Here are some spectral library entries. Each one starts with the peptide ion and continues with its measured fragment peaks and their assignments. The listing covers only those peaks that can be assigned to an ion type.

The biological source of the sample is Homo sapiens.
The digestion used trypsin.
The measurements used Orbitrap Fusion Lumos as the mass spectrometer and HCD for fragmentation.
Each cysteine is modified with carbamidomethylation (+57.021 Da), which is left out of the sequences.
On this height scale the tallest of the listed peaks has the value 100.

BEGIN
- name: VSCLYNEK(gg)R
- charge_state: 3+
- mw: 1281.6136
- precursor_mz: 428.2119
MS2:
x = 133.043 | y = 20 | id = imm(C(cam)); x = 136.075 | y = 68 | id = imm(Y); x = 159.113 | y = 30 | id = a2; x = 175.119 | y = 30 | id = y1; x = 187.107 | y = 20 | id = b2
x = 329.129 | y = 14 | id = b3-H2O; x = 361.156 | y = 19 | id = int SCL; x = 417.258 | y = 30 | id = y2; x = 546.300 | y = 45 | id = y3; x = 592.273 | y = 20 | id = y8(2+)
x = 643.318 | y = 19 | id = y4-NH3; x = 660.345 | y = 76 | id = y4; x = 806.390 | y = 20 | id = y5-NH3; x = 823.407 | y = 100 | id = y5; x = 936.495 | y = 58 | id = y6
END
Conf.: 99%

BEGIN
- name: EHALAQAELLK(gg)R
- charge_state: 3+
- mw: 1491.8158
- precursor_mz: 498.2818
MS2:
x = 175.117 | y = 27 | id = y1; x = 201.085 | y = 10 | id = int AE; x = 249.096 | y = 14 | id = b2-H2O; x = 265.672 | y = 9 | id = y3(2+); x = 267.108 | y = 21 | id = b2
x = 320.134 | y = 13 | id = b3-H2O; x = 322.215 | y = 8 | id = y4(2+); x = 325.665 | y = 11 | id = b6(2+); x = 338.145 | y = 25 | id = b3; x = 361.184 | y = 8 | id = b7(2+)
x = 400.228 | y = 8 | id = y2-NH3; x = 417.256 | y = 49 | id = y2; x = 433.218 | y = 14 | id = b4-H2O; x = 451.229 | y = 24 | id = b4; x = 504.257 | y = 18 | id = b5-H2O
x = 522.267 | y = 52 | id = b5; x = 530.340 | y = 94 | id = y3; x = 632.314 | y = 12 | id = b6-H2O; x = 643.424 | y = 100 | id = y4; x = 650.326 | y = 44 | id = b6
x = 693.364 | y = 6 | id = a7; x = 703.356 | y = 7 | id = b7-H2O; x = 721.361 | y = 31 | id = b7; x = 754.453 | y = 10 | id = y5-H2O; x = 772.467 | y = 50 | id = y5
x = 843.506 | y = 43 | id = y6; x = 850.407 | y = 29 | id = b8; x = 963.493 | y = 6 | id = b9
END
Conf.: 99%

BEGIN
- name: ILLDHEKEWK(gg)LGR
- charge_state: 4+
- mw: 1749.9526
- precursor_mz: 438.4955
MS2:
x = 159.092 | y = 32 | id = imm(W); x = 199.180 | y = 100 | id = a2; x = 227.176 | y = 29 | id = b2; x = 232.140 | y = 47 | id = y2; x = 253.093 | y = 35 | id = int DH
x = 345.224 | y = 66 | id = y3; x = 432.903 | y = 29 | id = y9(3+); x = 471.241 | y = 44 | id = y10(3+); x = 508.938 | y = 42 | id = y11(3+); x = 571.311 | y = 20 | id = y8-H2O(2+)
x = 587.363 | y = 34 | id = y4; x = 648.843 | y = 52 | id = y9(2+); x = 706.366 | y = 76 | id = y10(2+); x = 762.903 | y = 28 | id = y11(2+); x = 773.446 | y = 42 | id = y5
x = 902.477 | y = 22 | id = y6; x = 1030.569 | y = 25 | id = y7; x = 1159.624 | y = 23 | id = y8
END
Conf.: 99%

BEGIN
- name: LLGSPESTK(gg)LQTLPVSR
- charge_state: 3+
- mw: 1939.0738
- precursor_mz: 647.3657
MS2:
x = 199.180 | y = 92 | id = a2; x = 227.102 | y = 7 | id = int PE; x = 227.175 | y = 36 | id = b2; x = 229.637 | y = 8 | id = y4(2+); x = 262.152 | y = 12 | id = y2
x = 284.196 | y = 8 | id = b3; x = 371.228 | y = 11 | id = b4; x = 458.274 | y = 100 | id = y4; x = 571.358 | y = 25 | id = y5; x = 672.404 | y = 45 | id = y6
x = 776.432 | y = 10 | id = y13-H2O(2+); x = 776.931 | y = 16 | id = y13-NH3(2+); x = 785.435 | y = 75 | id = y13(2+); x = 800.457 | y = 49 | id = y7; x = 828.944 | y = 9 | id = y14(2+)
x = 857.463 | y = 18 | id = y15(2+); x = 913.547 | y = 34 | id = y8; x = 1343.778 | y = 17 | id = y11
END
Conf.: 99%